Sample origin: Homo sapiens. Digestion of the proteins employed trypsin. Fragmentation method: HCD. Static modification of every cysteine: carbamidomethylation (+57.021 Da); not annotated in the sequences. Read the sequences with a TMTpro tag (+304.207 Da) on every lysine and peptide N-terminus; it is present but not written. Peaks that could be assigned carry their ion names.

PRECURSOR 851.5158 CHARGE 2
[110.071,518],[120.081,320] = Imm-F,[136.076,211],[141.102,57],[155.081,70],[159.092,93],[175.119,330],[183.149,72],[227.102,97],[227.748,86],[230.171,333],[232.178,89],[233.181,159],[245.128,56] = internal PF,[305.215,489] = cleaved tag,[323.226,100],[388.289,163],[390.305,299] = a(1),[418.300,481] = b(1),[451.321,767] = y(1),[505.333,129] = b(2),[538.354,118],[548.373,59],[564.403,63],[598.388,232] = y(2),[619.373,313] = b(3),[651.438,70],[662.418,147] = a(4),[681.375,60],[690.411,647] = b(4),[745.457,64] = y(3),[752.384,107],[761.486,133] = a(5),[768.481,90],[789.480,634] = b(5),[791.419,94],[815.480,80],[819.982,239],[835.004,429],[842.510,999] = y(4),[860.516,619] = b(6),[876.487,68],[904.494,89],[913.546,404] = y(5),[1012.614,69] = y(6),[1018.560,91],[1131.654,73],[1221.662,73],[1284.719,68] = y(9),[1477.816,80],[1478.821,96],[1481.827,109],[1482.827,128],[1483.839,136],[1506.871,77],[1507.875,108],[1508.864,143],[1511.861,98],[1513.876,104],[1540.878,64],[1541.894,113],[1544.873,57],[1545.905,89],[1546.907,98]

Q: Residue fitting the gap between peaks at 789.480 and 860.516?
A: They sit 71.036 apart, and that matches alanine (A) (residue mass 71.037).

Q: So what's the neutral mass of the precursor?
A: The value is 1701.017 Da, the product of (m/z − 1.00728) and 2.

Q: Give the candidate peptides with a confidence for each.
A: ISNAVAPFFK
Reliability: very high, 99%

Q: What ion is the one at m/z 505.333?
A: The peak at m/z 505.333 is the ion b(2), which here means the first 2 residues (IS), charge 1+.